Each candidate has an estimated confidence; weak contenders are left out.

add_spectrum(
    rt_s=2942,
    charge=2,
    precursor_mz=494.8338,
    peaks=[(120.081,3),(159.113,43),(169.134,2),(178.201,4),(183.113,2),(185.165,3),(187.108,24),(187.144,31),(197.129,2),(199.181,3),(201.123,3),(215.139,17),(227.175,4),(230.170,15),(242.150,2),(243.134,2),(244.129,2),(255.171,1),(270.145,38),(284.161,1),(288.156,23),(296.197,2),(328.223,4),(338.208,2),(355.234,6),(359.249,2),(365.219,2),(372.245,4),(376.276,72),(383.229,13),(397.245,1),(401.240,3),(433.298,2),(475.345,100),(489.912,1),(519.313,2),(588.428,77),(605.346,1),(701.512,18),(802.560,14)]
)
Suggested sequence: SVTLLVK[TMT6plex] [98%]
PTMs: a TMT 6/10/11-plex tag on K7
Monoisotopic mass: 987.6531 Da
Stretches of unproven order: S1-V2
Assigned peaks: 475.345 is y2 | 588.428 is y3 | 376.276 is y1 | 159.113 is a2 | 270.145 is b3-H2O | 187.144 is internal TL-CO | 187.108 is b2 | 288.156 is b3 | 701.512 is y4 | 215.139 is internal TL | 230.170 is intact tag | 802.560 is y5 | 383.229 is b4-H2O | 227.175 is internal LL | 328.223 is internal TLL | 199.181 is internal LL-CO | 401.240 is b4 | 201.123 is internal VT | 197.129 is internal TL-H2O | 183.113 is internal VT-H2O | 359.249 is y1-NH3

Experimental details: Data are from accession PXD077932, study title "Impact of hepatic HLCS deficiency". The sample derives from Mus musculus. Recorded for this sample: run type: fraction series; material: liver; genotype: Hlcs floxed; time: 24 h fasted; tmt mix: eGFP-injected control and iCre-injected Hlcs liver knockout; fraction: 4. Protein digestion was performed with trypsin. Which instrument and fragmentation? Orbitrap Fusion Lumos and HCD.